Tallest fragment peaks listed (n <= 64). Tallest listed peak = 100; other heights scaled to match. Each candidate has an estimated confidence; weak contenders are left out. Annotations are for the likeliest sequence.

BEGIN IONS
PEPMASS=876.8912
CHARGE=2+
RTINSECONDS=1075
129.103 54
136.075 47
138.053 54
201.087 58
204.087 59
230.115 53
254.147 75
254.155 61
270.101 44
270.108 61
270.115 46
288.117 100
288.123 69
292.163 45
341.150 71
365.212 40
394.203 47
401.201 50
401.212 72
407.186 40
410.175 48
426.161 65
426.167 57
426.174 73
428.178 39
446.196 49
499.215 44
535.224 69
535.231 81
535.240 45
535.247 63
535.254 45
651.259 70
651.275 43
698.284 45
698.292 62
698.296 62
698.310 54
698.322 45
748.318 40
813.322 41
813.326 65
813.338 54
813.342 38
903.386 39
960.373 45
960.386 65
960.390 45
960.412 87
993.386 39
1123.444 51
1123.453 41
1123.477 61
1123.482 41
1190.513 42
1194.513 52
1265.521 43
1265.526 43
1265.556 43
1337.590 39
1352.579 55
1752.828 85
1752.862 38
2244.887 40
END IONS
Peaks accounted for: y6 698.296; y7 813.326; y8 960.390; y9 1123.453; y11 1265.526; b4 401.201; b3-H2O 254.147; imm(Y) 136.075
Peptide call: ISAESAAYFDYKDESG (0.99)
Molecular formula: C77H109N17O30; Precursor error: +8.7 ppm; Matched intensity: 12%; Cleavages seen: 6 of 15; Taxon: Homo sapiens; Precursor neutral mass: 1751.768 Da; Order not shown by the fragments: I1-E4, Y11-G16

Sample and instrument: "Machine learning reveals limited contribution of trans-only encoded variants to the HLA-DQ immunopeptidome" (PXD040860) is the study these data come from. The sample derives from Homo sapiens. Conditions of this sample: run type: fraction series; strain: IHW09084; material: HLA-homozygous B lymphoblastoid cells; medium: RPMI with 15% fetal bovine serum and sodium pyruvate; extract: HLA-DQ-bound peptides (SPVL3 antibody affinity eluate); fraction: RP-HPLC fraction 20. Take into account that no protease digestion was applied to these peptides. Measured on TripleTOF 5600.